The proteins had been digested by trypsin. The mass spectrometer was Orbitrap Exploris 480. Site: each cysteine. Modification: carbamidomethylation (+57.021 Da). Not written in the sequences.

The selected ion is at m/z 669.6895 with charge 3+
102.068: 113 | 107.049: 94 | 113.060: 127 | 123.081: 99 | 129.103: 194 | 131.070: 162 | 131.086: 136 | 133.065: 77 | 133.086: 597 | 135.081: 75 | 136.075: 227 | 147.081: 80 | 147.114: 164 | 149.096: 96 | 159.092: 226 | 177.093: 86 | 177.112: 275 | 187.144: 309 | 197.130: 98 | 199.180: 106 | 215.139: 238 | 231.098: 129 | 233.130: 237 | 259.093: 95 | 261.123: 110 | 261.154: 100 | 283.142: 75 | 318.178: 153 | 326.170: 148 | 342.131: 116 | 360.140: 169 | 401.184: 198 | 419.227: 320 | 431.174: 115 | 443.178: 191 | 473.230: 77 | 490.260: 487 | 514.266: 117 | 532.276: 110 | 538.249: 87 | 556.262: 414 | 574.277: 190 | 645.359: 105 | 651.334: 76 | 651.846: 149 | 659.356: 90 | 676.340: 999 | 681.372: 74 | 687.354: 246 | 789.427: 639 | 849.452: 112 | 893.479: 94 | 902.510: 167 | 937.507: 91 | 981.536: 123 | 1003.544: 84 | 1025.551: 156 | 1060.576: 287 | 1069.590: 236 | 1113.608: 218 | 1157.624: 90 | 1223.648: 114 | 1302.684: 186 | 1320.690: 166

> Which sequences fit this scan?
ITEETIPYGTLIWATGNK 90%

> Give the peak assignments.
| m/z | ion |
|---|---|
| 147.114 | y1 |
| 261.154 | y2 |
| 318.178 | y3 |
| 419.227 | y4 |
| 490.260 | y5 |
| 676.340 | y6 |
| 789.427 | y7 |
| 902.510 | y8 |
| 1003.544 | y9 |
| 1060.576 | y10 |
| 1223.648 | y11 |
| 1320.690 | y12 |
| 215.139 | b2 |
| 473.230 | b4 |
| 574.277 | b5 |
| 687.354 | b6 |
| 129.103 | y1-H2O |
| 1302.684 | y12-H2O |
| 651.846 | y12-H2O++ |
| 197.130 | b2-H2O |
| 326.170 | b3-H2O |
| 556.262 | b5-H2O |
| 187.144 | a2 |
| 231.098 | internal TE |
| 233.130 | internal PY-CO |
| 259.093 | internal EE |
| 261.123 | internal PY |
| 342.131 | internal TEE-H2O |
| 360.140 | internal TEE |
| 532.276 | internal PYGTL |
| 645.359 | internal PYGTLI |
| 136.075 | imm Y |
| 159.092 | imm W |

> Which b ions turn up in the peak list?
b2, b4, b5 and b6.

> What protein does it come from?
Rotenone-insensitive NADH-ubiquinone oxidoreductase, mitochondrial (NDI1, P32340), residues 325 to 342.